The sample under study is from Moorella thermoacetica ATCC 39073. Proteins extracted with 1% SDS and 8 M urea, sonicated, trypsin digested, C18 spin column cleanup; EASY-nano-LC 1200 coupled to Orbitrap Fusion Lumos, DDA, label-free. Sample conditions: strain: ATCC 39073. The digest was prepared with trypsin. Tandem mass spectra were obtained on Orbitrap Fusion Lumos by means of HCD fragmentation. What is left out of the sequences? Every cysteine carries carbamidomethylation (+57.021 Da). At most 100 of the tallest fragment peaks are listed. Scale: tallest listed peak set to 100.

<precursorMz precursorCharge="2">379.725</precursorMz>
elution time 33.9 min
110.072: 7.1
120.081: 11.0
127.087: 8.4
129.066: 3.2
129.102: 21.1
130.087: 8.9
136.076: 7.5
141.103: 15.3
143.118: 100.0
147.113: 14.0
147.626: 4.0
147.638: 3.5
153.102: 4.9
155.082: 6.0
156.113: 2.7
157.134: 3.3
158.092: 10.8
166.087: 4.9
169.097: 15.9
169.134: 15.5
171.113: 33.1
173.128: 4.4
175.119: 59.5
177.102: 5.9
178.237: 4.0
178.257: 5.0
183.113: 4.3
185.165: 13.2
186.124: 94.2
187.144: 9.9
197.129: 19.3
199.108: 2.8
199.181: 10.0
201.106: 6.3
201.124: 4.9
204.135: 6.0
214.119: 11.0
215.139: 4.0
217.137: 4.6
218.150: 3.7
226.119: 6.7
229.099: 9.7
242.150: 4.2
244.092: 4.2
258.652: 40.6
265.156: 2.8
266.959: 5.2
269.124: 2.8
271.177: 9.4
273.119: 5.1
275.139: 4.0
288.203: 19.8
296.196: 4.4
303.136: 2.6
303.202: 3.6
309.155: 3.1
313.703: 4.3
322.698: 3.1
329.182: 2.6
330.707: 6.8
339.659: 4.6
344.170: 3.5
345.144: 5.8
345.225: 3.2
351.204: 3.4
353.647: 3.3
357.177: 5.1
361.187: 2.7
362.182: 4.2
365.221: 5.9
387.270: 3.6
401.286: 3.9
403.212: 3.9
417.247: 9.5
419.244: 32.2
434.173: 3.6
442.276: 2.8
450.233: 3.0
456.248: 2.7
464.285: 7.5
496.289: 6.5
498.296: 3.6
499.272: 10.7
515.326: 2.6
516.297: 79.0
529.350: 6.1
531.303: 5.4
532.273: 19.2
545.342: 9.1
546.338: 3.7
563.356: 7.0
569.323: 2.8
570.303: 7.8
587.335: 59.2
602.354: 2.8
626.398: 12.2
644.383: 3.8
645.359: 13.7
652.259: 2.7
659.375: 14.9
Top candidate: VGADLVGK
Assignment confidence: high
Alternatives: none
PTMs: none; Formula: C33H59N9O11; Calculated monoisotopic mass: 757.4334 Da; Explained intensity: 15%; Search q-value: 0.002; Neutral mass: 757.435 Da; Cleavage: one end was not made by the enzyme; Order not shown by the fragments: A3-L5
Fragment assignments:
129.102 a2+
130.087 y1-NH3+
147.113 y1+
186.124 y2-H2O+
204.135 y2+
303.202 y3+
456.248 b5+
602.354 y6+
659.375 y7+